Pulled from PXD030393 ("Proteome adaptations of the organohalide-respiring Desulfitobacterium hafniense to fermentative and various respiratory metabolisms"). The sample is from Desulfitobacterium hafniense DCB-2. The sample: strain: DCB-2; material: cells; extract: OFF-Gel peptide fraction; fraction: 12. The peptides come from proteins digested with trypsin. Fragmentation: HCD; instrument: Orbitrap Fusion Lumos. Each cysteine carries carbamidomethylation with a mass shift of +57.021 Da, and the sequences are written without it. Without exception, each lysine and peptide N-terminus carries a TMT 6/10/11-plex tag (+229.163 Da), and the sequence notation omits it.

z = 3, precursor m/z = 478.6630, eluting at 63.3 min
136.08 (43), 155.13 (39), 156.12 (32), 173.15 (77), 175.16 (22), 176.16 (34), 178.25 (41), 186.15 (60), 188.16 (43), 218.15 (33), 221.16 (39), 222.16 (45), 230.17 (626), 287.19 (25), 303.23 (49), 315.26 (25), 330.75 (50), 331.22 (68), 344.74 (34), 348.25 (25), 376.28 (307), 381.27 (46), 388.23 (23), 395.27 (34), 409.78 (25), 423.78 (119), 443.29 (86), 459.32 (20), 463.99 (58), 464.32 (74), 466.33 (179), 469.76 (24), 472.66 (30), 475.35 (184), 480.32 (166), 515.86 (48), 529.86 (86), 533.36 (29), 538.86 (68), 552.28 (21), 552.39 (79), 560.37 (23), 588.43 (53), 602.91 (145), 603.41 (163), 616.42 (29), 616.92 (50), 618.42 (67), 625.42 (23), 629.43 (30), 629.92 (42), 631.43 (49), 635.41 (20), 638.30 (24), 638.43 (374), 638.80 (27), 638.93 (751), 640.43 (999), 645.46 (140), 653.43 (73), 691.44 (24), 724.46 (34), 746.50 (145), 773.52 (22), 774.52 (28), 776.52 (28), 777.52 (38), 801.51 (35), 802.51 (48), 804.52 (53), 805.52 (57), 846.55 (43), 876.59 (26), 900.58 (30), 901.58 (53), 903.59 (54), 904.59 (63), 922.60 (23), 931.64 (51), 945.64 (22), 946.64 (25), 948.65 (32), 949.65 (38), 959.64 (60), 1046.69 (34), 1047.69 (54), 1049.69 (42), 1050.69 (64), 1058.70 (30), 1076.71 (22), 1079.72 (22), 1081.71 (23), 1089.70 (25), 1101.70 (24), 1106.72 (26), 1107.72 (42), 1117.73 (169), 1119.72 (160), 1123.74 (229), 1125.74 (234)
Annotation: intact tag at 230.17 | a1+ at 303.23 | b1+ at 331.22 | b2++ at 344.74 | y1+ at 376.28 | b3++ at 395.27 | b4++ at 423.78 | p-H2O+++ at 472.66 | y2+ at 475.35 | b5++ at 480.32 | b6++ at 529.86 | y6++ at 552.39 | y3+ at 588.43 | y4+ at 645.46 | y5+ at 746.50 | b4+ at 846.55 | a5+ at 931.64 | b5+ at 959.64 | b6+ at 1058.70
Shortlist: {"TKTGLVK": "99%"}
Cleavages seen: 6 of 6
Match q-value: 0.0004
Precursor neutral mass: 1432.967 Da
Order not shown by the fragments: none